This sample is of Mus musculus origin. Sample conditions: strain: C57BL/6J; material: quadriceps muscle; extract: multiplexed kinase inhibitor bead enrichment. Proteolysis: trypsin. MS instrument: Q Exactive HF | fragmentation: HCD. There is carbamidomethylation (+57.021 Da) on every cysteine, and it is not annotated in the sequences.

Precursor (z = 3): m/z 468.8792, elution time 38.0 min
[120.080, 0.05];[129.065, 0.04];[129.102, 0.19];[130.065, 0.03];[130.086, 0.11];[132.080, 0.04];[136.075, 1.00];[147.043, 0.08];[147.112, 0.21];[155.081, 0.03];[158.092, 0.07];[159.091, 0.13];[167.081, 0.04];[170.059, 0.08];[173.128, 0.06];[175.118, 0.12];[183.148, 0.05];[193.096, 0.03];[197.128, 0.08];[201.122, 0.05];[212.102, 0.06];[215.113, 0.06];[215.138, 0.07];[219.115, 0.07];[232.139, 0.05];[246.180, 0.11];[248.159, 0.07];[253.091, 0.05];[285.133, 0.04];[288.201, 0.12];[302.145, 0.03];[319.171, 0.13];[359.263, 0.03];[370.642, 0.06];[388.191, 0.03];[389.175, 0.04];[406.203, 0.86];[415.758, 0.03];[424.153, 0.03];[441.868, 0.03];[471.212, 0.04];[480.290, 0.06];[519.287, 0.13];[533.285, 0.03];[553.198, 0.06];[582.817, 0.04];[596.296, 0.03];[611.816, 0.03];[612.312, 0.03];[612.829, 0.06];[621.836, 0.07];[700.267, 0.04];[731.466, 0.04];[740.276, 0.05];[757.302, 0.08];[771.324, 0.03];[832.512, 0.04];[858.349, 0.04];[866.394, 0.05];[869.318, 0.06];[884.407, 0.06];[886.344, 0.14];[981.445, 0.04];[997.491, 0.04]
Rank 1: WFHDGNEISSGR (99%)
Precursor mass error: -4.3 ppm
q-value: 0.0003
Protein match: Titin (Ttn, A2ASS6)
Residues: 8603-8614
Measured neutral mass: 1403.616 Da
Specificity: one end was not made by the enzyme
Stretches of unproven order: W1-H3, D4-N6
Labelled peaks:
immonium F: 120.080
y1-17: 158.092
immonium W: 159.091
y1: 175.118
y2-17: 215.113
y2: 232.139
y3-17: 302.145
y3: 319.171
b6-17(2+): 370.642
y4-18: 388.191
y4-17: 389.175
y4: 406.203
int. HDGN: 424.153
b3: 471.212
y5: 519.287
b6-17: 740.276
b6: 757.302
a7: 858.349
b7-17: 869.318
b7: 886.344